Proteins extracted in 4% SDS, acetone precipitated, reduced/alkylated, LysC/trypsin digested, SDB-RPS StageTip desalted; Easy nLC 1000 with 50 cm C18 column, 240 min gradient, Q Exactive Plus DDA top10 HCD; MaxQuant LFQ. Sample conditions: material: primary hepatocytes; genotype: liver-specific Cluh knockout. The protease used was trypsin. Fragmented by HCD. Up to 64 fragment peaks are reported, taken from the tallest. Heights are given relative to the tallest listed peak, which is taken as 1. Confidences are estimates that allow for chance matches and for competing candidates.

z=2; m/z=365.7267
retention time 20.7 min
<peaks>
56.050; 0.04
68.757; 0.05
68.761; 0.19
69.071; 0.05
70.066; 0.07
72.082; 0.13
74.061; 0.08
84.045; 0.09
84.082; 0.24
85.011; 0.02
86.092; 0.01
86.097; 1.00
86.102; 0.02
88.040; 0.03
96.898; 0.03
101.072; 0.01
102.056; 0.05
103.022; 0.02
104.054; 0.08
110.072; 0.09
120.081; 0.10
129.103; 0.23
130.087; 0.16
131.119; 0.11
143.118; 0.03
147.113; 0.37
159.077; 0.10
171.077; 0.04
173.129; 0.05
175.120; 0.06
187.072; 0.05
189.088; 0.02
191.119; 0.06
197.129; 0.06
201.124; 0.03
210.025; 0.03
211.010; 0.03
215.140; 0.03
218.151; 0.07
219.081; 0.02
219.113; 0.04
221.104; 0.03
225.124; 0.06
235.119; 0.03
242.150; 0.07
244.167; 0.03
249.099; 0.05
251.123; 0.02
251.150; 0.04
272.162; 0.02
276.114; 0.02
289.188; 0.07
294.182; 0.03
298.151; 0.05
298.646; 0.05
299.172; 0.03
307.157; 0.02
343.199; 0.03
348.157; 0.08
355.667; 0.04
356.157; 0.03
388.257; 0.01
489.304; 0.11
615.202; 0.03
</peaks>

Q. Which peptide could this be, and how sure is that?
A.
1. IQTVAAK - secure, 98%

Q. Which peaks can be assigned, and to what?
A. 72.08 immonium V; 74.06 immonium T; 84.05 immonium Q-NH3; 84.08 immonium K-NH3; 86.10 immonium L/I; 101.07 immonium Q; 129.10 y1-H2O; 130.09 y1-NH3; 147.11 y1; 201.12 y2-NH3; 218.15 y2; 225.12 b2-NH3; 242.15 b2; 272.16 y3-NH3; 289.19 y3; 343.20 b3; 388.26 y4; 489.30 y5

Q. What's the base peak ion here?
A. The peak at m/z 86.097 belongs to immonium L/I, i.e. the immonium ion of leucine or isoleucine.

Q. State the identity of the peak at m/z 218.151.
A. m/z 218.151 = y2; the last 2 residues (AK), charge 1+.

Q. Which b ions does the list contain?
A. b2 and b3.